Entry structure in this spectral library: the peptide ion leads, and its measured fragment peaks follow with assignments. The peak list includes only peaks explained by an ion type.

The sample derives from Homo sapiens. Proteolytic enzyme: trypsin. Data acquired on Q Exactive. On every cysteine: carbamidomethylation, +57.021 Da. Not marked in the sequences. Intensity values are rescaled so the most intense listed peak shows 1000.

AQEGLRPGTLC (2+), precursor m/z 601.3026
84.045; 210 (immonium E-H2O)
86.097; 930 (immonium L/I)
133.043; 194 (immonium C(cam))
155.082; 86 (PG internal)
179.048; 900 (y1)
183.076; 676 (b2-NH3)
200.103; 784 (b2)
215.139; 579 (TL internal)
292.133; 172 (y2)
547.255; 373 (y5)
655.352; 280 (b6)
703.354; 234 (y6)
873.460; 668 (y8)
910.469; 133 (b9)
984.494; 166 (y9-H2O)
1002.500; 1000 (y9)
Chance of being right: 0.99